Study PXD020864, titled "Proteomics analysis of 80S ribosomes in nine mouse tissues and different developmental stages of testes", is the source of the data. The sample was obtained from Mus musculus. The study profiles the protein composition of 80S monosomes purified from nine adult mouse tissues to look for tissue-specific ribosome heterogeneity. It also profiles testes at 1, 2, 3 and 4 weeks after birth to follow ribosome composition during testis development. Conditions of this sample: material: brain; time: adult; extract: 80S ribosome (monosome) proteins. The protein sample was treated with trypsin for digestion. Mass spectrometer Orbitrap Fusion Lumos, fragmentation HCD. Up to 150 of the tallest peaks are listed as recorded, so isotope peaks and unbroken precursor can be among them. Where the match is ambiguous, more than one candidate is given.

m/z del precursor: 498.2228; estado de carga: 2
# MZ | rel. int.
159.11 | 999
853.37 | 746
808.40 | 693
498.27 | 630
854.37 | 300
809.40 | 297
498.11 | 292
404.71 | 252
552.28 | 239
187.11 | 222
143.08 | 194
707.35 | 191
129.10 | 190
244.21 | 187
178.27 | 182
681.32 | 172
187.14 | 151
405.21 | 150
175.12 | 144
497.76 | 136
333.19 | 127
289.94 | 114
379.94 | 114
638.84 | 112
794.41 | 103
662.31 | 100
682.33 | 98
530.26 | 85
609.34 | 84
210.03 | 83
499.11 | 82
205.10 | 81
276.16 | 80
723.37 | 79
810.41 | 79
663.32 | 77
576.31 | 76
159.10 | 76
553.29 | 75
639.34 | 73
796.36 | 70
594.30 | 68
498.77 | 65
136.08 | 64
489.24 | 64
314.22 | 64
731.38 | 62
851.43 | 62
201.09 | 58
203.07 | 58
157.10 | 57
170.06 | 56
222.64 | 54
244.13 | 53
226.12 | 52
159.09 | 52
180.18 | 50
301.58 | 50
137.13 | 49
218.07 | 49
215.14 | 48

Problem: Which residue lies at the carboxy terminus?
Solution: That is arginine (R).

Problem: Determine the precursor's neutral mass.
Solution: The expression (m/z − 1.00728) × 2 evaluates to 994.431 Da.

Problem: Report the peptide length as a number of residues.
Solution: 9 amino acid residues.

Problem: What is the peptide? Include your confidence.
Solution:
- AAGDEFETR	secure, 99%

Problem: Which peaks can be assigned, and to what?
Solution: 143.08 -> b2+, 175.12 -> y1+, 276.16 -> y2+, 552.28 -> y4+, 553.29 -> y4+ isotope, 681.32 -> y5+, 682.33 -> y5+ isotope, 796.36 -> y6+, 853.37 -> y7+, 854.37 -> y7+ isotope

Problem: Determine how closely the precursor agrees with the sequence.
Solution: Compared with the calculated m/z (498.2251), the error amounts to -4.6 ppm.

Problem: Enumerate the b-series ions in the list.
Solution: b2.